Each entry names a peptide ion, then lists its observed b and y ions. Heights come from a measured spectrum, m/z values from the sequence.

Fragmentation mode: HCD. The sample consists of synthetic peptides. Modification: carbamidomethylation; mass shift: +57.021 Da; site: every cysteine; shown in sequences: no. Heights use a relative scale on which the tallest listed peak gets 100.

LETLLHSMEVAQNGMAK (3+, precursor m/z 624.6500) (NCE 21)
[147.113, 1] <y1>
[218.150, 1] <y2>
[243.134, 35] <b2>
[324.660, 3] <y6++>
[344.182, 3] <b3>
[360.179, 7] <y7++>
[406.212, 3] <y4>
[409.713, 7] <y8++>
[463.244, 1] <b8++>
[520.255, 7] <y5>
[527.766, 14] <b9++>
[577.300, 13] <b10++>
[612.818, 7] <b11++>
[648.313, 17] <y6>
[651.800, 6] <y12++>
[676.848, 3] <b12++>
[708.342, 6] <y13++>
[719.350, 25] <y7>
[764.884, 7] <y14++>
[815.408, 100] <y15++>
[818.419, 10] <y8>
[879.929, 17] <y16++>
[925.481, 1] <b8>
[947.461, 6] <y9>
[1054.524, 12] <b9>
[1153.592, 4] <b10>
[1165.534, 1] <y11>

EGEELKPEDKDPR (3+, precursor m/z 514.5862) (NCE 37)
[175.119, 15] <y1>
[187.071, 7] <b2>
[258.150, 2] <y4++>
[272.172, 100] <y2>
[315.664, 4] <y5++>
[316.114, 4] <b3>
[387.199, 5] <y3>
[428.712, 12] <y7++>
[492.759, 9] <y8++>
[515.294, 10] <y4>
[549.301, 3] <y9++>
[613.822, 2] <y10++>
[630.321, 7] <y5>
[759.363, 3] <y6>
[856.416, 30] <y7>

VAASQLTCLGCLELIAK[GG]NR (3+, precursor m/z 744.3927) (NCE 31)
[171.113, 38] <b2>
[175.119, 6] <y1>
[242.150, 15] <b3>
[289.162, 16] <y2>
[301.672, 2] <y4++>
[329.182, 8] <b4>
[358.214, 6] <y5++>
[414.756, 4] <y6++>
[457.241, 7] <b5>
[531.300, 31] <y3>
[570.325, 12] <b6>
[602.337, 100] <y4>
[615.835, 2] <y9++>
[644.346, 3] <y10++>
[671.372, 3] <b7>
[700.888, 3] <y11++>
[715.421, 64] <y5>
[780.903, 8] <y12++>
[828.505, 44] <y6>
[831.403, 18] <b8>
[887.969, 8] <y14++>
[944.487, 7] <b9>
[951.998, 2] <y15++>
[957.548, 39] <y7>
[995.514, 4] <y16++>
[1001.508, 5] <b10>
[1031.033, 3] <y17++>
[1066.551, 1] <y18++>
[1070.632, 14] <y8>
[1161.539, 6] <b11>
[1230.662, 7] <y9>
[1274.623, 1] <b12>
[1287.684, 19] <y10>
[1400.768, 5] <y11>
[1403.666, 4] <b13>
[1560.798, 3] <y12>
[1661.846, 2] <y13>

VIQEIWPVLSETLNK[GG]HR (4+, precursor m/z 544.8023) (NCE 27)
[175.119, 6] <y1>
[213.160, 11] <b2>
[312.178, 3] <y2>
[341.218, 5] <b3>
[441.749, 5] <y6++>
[469.928, 36] <y11+++>
[470.261, 55] <b4>
[506.270, 5] <y7++>
[531.955, 3] <y12+++>
[549.786, 28] <y8++>
[554.316, 2] <y3>
[583.345, 20] <b5>
[606.328, 74] <y9++>
[655.862, 24] <y10++>
[668.359, 12] <y4>
[693.044, 4] <y16+++>
[704.389, 100] <y11++>
[769.424, 16] <b6>
[781.443, 3] <y5>
[797.428, 10] <y12++>
[853.970, 3] <y13++>
[882.490, 4] <y6>
[918.492, 3] <y14++>
[1098.565, 4] <y8>
[1211.649, 4] <y9>

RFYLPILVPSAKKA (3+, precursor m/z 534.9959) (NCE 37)
[218.150, 19] <y2>
[290.666, 3] <b4++>
[301.187, 50] <y6++>
[304.177, 3] <b2>
[339.192, 21] <b5++>
[346.245, 15] <y3>
[417.282, 8] <y4>
[467.240, 17] <b3>
[504.314, 17] <y5>
[580.324, 100] <b4>
[601.367, 86] <y6>
[677.377, 3] <b5>
[700.435, 10] <y7>
[790.461, 91] <b6>
[813.519, 6] <y8>
[903.545, 65] <b7>
[1002.614, 4] <b8>

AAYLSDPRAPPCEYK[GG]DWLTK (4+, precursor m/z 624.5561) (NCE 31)
[143.081, 20] <b2>
[147.113, 14] <y1>
[248.160, 16] <y2>
[306.145, 20] <b3>
[361.245, 6] <y3>
[419.229, 4] <b4>
[452.748, 3] <y6++>
[506.261, 2] <b5>
[534.280, 20] <y7++>
[547.324, 13] <y4>
[625.645, 39] <y14+++>
[662.351, 19] <y5>
[692.998, 9] <y16+++>
[727.343, 2] <y10++>
[730.693, 8] <y17+++>
[775.869, 7] <y11++>
[785.048, 3] <y18+++>
[811.388, 3] <y12++>
[904.489, 18] <y6>
[937.965, 100] <y14++>
[995.478, 5] <y15++>
[1038.994, 27] <y16++>
[1067.552, 15] <y7>
[1095.536, 14] <y17++>
[1196.595, 9] <y8>
[1453.678, 3] <y10>

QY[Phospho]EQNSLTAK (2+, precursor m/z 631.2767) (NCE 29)
[147.113, 80] <y1>
[218.150, 62] <y2>
[319.198, 100] <y3>
[372.096, 21] <b2>
[432.282, 39] <y4>
[501.138, 39] <b3>
[519.314, 60] <y5>
[633.357, 79] <y6>
[761.415, 66] <y7>
[890.458, 53] <y8>
[1133.487, 23] <y9>

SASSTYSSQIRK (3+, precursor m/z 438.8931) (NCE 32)
[147.113, 22] <y1>
[159.076, 37] <b2>
[246.108, 3] <b3>
[303.214, 9] <y2>
[316.198, 3] <y5++>
[359.714, 8] <y6++>
[416.298, 9] <y3>
[441.246, 18] <y7++>
[491.769, 14] <y8++>
[535.285, 10] <y9++>
[544.357, 12] <y4>
[578.801, 15] <y10++>
[631.389, 37] <y5>
[718.421, 100] <y6>
[881.484, 48] <y7>
[982.532, 16] <y8>

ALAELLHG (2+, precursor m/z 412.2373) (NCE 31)
[185.128, 36] <b2>
[213.098, 100] <y2>
[256.166, 4] <b3>
[326.182, 19] <y3>
[439.266, 12] <y4>
[568.309, 13] <y5>
[639.346, 44] <y6>
[752.430, 2] <y7>

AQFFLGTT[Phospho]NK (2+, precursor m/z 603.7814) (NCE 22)
[147.113, 2] <y1>
[200.103, 76] <b2>
[261.156, 4] <y2>
[347.171, 26] <b3>
[442.170, 2] <y3>
[494.240, 11] <b4>
[504.234, 8] <y8++>
[543.217, 3] <y4>
[568.263, 5] <y9++>
[600.239, 43] <y5>
[607.324, 12] <b5>
[664.345, 2] <b6>
[713.323, 31] <y6>
[765.393, 2] <b7>
[860.391, 39] <y7>
[1007.460, 100] <y8>

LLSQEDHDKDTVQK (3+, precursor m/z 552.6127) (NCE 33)
[147.113, 7] <y1>
[227.175, 16] <b2>
[275.171, 9] <y2>
[374.240, 2] <y3>
[475.287, 7] <y4>
[485.751, 5] <y8++>
[543.265, 4] <y9++>
[590.314, 2] <y5>
[607.786, 6] <y10++>
[671.815, 5] <y11++>
[715.331, 100] <y12++>
[718.409, 4] <y6>
[771.873, 23] <y13++>
[833.436, 3] <y7>
[970.495, 3] <y8>
[1085.522, 2] <y9>
[1214.565, 2] <y10>

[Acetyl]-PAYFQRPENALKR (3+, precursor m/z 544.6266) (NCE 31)
[175.119, 10] <y1>
[211.108, 34] <b2>
[374.171, 8] <b3>
[487.335, 1] <y4>
[492.291, 9] <y8++>
[556.320, 30] <y9++>
[601.378, 2] <y5>
[629.854, 94] <y10++>
[711.386, 90] <y11++>
[746.905, 100] <y12++>
[827.473, 7] <y7>

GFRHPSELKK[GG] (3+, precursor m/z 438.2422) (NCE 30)
[249.632, 17] <b4++>
[261.156, 13] <y1>
[298.159, 5] <b5++>
[341.675, 11] <b6++>
[361.198, 49] <b3>
[389.251, 12] <y2>
[406.196, 9] <b7++>
[408.235, 37] <y6++>
[462.738, 8] <b8++>
[498.257, 100] <b4>
[502.335, 12] <y3>
[526.785, 11] <b9++>
[554.815, 7] <y8++>
[628.349, 20] <y9++>
[631.377, 12] <y4>
[718.409, 29] <y5>
[811.385, 12] <b7>
[815.462, 7] <y6>
[924.469, 11] <b8>
[1052.564, 3] <b9>